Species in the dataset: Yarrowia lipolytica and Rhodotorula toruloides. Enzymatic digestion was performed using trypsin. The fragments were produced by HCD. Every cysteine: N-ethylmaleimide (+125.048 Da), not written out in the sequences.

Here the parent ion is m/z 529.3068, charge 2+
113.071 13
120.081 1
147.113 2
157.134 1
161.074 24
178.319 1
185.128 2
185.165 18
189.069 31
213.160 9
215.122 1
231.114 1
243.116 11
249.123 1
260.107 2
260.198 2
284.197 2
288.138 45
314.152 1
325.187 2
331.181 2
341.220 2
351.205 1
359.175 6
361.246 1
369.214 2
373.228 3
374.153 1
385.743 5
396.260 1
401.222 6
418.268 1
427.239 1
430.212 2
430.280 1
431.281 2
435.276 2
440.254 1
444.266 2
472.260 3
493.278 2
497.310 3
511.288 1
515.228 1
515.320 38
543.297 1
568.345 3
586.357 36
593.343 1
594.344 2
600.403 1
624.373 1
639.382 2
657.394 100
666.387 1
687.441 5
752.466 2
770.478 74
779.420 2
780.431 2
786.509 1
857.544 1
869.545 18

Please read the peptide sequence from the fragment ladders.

The neutral mass of the precursor (m/z 529.3068, 2+) is 1056.599 Da.

y fragments, read from the C-terminus, starting with one water and one proton (19.018):
y1 147.113: +128.095 = K
y2 260.198: +113.085 = L/I
y3 361.246: +101.048 = T
y4 418.268: +57.022 = G
y5 515.320: +97.052 = P
y6 586.357: +71.037 = A
y7 657.394: +71.037 = A
y8 770.478: +113.084 = L/I
y9 869.545: +99.067 = V
MH+ - last y ion: 188.06 = tentatively G + M, or S + T, order unknown

Here is the b series, read from the N-terminus and starting from a proton (1.007):
b2 189.069: +188.062 = tentatively G + M, or S + T, order unknown
b3 288.138: +99.069 = V
b4 401.222: +113.084 = L/I
b5 472.260: +71.038 = A
b6 543.297: +71.037 = A

Sequence with mass gaps: [188.062 Da]VLAAPGTLK. I and L are not distinguished.

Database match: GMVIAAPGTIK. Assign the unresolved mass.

188.062: GM, 188.062 by calculation
Total: 1056.600 Da calculated, 1056.599 Da from the precursor.

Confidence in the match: very strong, 99%
What each peak is:
m/z 147.113: y1
m/z 260.198: y2
m/z 361.246: y3
m/z 418.268: y4
m/z 515.320: y5
m/z 586.357: y6
m/z 657.394: y7
m/z 770.478: y8
m/z 385.743: y8++
m/z 869.545: y9
m/z 435.276: y9++
m/z 189.069: b2
m/z 288.138: b3
m/z 401.222: b4
m/z 472.260: b5
m/z 543.297: b6
m/z 497.310: y5-H2O
m/z 568.345: y6-H2O
m/z 639.382: y7-H2O
m/z 752.466: y8-H2O
m/z 161.074: a2
m/z 373.228: a4
m/z 444.266: a5
m/z 157.134: internal-IA-CO
m/z 185.128: internal-IA
m/z 185.165: internal-VI-CO
m/z 213.160: internal-VI
m/z 284.197: internal-VIA
m/z 369.214: internal-PGTI